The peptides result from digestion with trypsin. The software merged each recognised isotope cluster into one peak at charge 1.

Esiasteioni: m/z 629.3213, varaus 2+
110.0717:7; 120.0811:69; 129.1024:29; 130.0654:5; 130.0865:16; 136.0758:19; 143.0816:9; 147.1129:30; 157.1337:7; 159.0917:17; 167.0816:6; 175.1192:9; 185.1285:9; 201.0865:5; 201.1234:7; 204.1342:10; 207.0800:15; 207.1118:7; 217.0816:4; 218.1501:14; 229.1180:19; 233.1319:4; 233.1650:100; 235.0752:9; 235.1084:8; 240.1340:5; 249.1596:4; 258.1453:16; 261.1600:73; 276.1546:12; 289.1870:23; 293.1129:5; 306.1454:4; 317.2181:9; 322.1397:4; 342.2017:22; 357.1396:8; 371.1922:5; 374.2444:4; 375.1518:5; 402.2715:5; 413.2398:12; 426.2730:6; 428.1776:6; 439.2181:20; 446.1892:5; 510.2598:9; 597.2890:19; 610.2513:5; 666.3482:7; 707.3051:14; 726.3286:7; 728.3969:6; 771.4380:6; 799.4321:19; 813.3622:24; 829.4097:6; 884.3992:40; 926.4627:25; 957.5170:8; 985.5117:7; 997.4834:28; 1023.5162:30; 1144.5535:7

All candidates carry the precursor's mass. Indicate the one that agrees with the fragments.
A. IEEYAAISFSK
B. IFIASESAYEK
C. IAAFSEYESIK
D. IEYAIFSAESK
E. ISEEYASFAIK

Result: B, IFIASESAYEK. The matched b and y ions number 2 for A, 12 for B, 3 for C, 2 for D and 4 for E.

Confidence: confident, 99%
Fragment assignments:
Imm-F	120.0811
y1-H2O	129.1024
y1-NH3	130.0865
Imm-Y	136.0758
y1	147.1129
internal IA-CO	157.1337
internal IA	185.1285
internal AY-CO	207.1118
internal SE	217.0816
a2	233.1650
internal AY	235.1084
y2-H2O	258.1453
b2	261.1600
y2	276.1546
internal YE	293.1129
internal SAY	322.1397
b3	374.2444
internal ASES	375.1518
y3	439.2181
y4	510.2598
y5	597.2890
y6	726.3286
y7	813.3622
y8	884.3992
y9	997.4834
y10	1144.5535